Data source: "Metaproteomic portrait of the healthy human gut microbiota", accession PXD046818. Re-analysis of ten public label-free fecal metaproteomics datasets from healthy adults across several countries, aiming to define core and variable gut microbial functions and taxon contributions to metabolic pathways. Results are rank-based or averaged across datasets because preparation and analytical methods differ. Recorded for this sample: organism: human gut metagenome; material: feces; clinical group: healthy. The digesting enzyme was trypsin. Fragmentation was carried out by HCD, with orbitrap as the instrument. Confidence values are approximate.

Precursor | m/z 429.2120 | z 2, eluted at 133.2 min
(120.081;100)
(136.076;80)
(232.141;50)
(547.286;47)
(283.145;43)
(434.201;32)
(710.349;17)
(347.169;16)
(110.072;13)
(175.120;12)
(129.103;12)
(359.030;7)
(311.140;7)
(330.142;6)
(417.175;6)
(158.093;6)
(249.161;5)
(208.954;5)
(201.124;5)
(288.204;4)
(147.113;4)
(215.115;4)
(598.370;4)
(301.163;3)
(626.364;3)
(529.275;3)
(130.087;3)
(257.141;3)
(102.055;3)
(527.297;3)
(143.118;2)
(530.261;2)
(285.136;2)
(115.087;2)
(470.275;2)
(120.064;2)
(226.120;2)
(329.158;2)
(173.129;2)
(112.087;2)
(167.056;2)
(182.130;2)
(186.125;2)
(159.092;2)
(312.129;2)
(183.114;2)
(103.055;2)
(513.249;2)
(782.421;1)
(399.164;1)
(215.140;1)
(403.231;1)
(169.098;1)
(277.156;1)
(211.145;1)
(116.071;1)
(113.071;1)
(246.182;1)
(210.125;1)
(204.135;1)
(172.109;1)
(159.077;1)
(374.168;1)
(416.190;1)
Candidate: FYLSN(+0.98)GR, 0.99
PTMs: deamidation on N5 | Elemental formula: C39H56N10O12 | Precursor mass error: +1.8 ppm | Explained intensity: 80% | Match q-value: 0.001 | Measured neutral mass: 856.409 Da
Identified fragments: 120.081 = F immonium; 136.076 = Y immonium; 232.141 = y2; 547.286 = y5; 283.145 = a2; 434.201 = y4; 710.349 = y6; 347.169 = y3; 175.120 = y1; 311.140 = b2; 330.142 = y3-NH3; 417.175 = y4-NH3; 158.093 = y1-NH3; 249.161 = internal-YL-CO; 201.124 = internal-LS; 215.115 = y2-NH3; 529.275 = y5-H2O; 530.261 = y5-NH3; 329.158 = y3-H2O; 173.129 = internal-LS-CO; 112.087 = R-NH3 immonium; 183.114 = internal-LS-H2O; 277.156 = internal-YL; 416.190 = y4-H2O